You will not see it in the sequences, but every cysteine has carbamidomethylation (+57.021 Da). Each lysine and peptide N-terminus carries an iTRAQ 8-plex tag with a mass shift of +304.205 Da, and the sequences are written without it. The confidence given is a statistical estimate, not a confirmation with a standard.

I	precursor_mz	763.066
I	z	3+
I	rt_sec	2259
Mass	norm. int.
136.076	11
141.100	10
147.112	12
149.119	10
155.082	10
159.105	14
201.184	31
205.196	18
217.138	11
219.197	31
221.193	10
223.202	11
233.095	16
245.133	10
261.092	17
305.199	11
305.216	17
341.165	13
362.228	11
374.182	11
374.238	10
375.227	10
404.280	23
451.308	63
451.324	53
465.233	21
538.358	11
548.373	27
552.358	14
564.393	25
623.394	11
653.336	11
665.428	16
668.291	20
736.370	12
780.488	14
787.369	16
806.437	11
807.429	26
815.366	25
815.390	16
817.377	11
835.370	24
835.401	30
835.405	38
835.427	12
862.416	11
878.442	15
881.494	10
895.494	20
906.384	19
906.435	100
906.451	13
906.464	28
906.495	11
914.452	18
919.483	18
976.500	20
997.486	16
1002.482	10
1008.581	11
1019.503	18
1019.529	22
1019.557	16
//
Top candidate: CGNQAAIMELDDTLK (almost certain, 99%)
Mods: only the fixed ones
Formula: C82[13C]14H163N25[15N]2O32S2
Explained intensity: 26%
Cleavages seen: 8 of 14
Precursor neutral mass: 2286.176 Da
Annotation: 906.435 b6, 451.324 y1, 835.405 b5, 564.393 y2, 1019.529 b7, 895.494 y5, 878.442 a6, 780.488 y4, 1008.581 y6, 817.377 b5-H2O, 1002.482 b7-NH3

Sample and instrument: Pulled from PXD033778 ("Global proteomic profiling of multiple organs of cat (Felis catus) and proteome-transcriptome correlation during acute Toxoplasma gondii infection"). The specimen is from Felis catus. Experimental condition: time: 7 days post-infection. Digestion was done with trypsin. Acquisition instrument: TripleTOF 5600.